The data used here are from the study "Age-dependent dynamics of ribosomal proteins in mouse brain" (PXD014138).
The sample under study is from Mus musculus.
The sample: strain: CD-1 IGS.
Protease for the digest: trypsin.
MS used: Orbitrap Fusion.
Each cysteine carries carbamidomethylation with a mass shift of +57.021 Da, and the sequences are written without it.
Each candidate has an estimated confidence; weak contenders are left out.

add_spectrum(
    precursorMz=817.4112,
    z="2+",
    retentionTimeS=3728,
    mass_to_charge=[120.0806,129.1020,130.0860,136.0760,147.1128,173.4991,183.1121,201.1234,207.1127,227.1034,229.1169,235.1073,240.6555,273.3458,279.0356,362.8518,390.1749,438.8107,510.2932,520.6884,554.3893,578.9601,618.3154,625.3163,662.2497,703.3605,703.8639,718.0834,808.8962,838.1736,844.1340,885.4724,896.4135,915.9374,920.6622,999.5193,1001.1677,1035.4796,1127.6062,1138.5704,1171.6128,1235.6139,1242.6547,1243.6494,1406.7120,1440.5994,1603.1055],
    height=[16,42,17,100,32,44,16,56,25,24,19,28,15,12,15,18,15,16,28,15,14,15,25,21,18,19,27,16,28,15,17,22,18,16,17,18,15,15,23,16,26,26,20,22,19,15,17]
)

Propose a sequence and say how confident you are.
EVYDKNFLDSYIK
Reliability: 99%
Lower-ranked matches: none

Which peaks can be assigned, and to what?
136.08 (imm(Y)) | 201.12 (a2) | 129.10 (y1-H2O) | 147.11 (y1) | 510.29 (y4) | 808.90 (p-NH3 2+) | 703.86 (y11 2+ 13C) | 1127.61 (y9) | 885.47 (y7) | 1243.65 (y10 13C) | 625.32 (y5) | 1242.65 (y10) | 703.36 (y11 2+) | 229.12 (b2) | 999.52 (y8) | 896.41 (b7) | 130.09 (y1-NH3) | 120.08 (imm(F))

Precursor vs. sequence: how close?
The theoretical value, m/z 817.4090, yields a relative error of +2.6 ppm.

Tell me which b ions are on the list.
b2 and b7.

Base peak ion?
m/z 136.0760 is imm(Y): the immonium ion of tyrosine.

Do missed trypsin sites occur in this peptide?
1 found, after K5.